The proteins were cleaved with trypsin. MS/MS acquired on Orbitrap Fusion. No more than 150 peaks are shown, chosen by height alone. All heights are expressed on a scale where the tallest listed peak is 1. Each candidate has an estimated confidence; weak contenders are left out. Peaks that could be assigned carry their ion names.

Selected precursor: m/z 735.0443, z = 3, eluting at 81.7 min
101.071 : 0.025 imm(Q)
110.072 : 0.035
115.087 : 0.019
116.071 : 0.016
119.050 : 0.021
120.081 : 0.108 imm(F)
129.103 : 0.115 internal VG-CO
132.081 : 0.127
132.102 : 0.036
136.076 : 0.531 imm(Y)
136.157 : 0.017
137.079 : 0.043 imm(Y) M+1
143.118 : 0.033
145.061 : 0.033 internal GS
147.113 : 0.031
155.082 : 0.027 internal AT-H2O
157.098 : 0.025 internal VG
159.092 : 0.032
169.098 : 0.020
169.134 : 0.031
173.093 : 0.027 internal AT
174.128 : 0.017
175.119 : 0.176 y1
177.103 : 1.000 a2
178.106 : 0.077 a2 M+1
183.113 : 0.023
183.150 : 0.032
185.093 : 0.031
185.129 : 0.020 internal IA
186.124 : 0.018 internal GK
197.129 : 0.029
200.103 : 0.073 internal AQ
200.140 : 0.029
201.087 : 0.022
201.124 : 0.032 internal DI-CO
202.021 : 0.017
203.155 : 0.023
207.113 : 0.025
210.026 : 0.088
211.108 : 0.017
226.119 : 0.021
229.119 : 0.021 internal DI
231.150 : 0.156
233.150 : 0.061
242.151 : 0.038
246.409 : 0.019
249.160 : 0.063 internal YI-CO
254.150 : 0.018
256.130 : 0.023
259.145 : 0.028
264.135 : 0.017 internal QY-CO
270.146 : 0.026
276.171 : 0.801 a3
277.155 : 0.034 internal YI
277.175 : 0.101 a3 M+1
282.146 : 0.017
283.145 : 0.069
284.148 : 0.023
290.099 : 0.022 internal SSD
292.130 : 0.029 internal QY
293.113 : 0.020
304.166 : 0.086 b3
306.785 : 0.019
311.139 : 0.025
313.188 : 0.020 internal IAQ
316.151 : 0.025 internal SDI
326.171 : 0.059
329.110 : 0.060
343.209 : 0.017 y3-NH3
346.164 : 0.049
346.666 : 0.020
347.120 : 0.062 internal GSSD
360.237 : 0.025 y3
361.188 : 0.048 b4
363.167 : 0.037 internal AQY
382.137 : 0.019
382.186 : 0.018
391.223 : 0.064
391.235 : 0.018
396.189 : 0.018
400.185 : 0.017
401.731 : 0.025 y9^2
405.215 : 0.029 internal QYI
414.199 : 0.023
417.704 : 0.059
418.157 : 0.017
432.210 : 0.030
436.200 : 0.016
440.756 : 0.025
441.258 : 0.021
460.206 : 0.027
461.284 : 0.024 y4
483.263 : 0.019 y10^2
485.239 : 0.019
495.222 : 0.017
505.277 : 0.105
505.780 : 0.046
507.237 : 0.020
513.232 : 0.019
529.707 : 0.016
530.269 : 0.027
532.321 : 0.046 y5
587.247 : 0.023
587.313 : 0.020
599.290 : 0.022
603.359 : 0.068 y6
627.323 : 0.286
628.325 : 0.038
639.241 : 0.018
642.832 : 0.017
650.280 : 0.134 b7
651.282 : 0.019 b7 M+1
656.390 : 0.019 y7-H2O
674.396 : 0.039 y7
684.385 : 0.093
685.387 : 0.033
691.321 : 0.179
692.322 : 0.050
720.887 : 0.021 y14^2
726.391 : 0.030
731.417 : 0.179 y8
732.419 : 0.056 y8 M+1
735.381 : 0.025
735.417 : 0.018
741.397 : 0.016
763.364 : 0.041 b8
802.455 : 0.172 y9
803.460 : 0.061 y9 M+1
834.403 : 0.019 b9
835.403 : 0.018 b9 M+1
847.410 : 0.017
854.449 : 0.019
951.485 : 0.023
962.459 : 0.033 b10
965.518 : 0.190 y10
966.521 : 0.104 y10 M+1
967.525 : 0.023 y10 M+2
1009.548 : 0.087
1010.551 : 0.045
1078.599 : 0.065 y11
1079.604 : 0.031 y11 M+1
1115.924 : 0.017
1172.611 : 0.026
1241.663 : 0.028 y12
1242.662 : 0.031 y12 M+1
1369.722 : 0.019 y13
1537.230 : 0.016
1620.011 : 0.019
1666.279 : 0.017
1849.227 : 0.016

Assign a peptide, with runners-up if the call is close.
* GFVGSSDIAQYIYAGAAATGKR | firm

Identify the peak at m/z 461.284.
The ion y4 accounts for m/z 461.284: the last 4 residues (TGKR), charge 1+.

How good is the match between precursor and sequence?
That is an error of +1.9 ppm, since the calculated m/z is 735.0429.

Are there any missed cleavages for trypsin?
Count: 1. Location: after K21.

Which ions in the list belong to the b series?
b3, b4, b7, b8, b9 and b10.